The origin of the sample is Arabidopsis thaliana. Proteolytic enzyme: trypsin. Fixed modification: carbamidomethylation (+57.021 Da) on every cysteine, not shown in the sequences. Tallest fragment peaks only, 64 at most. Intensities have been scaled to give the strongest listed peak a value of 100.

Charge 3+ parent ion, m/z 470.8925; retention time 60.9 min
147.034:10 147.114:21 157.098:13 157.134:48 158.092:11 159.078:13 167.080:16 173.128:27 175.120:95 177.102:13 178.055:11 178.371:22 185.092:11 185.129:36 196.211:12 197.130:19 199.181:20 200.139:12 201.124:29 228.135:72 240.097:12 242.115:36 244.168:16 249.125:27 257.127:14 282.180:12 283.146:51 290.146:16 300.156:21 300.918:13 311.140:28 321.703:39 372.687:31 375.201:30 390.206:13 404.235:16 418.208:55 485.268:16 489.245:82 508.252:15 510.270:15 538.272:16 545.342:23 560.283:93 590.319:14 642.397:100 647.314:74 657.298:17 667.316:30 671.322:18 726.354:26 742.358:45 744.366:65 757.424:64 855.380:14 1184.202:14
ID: VQFYEPSAAQDR - 99%
Formula: C62H91N17O21
Monoisotopic mass: 1409.6575 Da
Error: -1.3 ppm
Explained intensity: 51%
Cleavages seen: 10 of 11
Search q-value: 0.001
Cleavage: one end was not made by the enzyme
Order not fixed by the main ion series: V1-Q2
Peak annotations: 175.12 y1; 560.28 y5; 489.25 y4; 647.31 y6; 228.14 b2; 744.37 y7; 418.21 y3; 283.15 internal FY-CO; 372.69 y7^2+; 375.20 b3; 667.32 b5; 311.14 internal FY; 726.35 y7-H2O; 290.15 y2; 538.27 b4; 167.08 internal PS-H2O; 510.27 a4; 159.08 internal SA; 157.10 internal PS-CO; 200.14 a2; 185.09 internal PS; 158.09 y1-NH3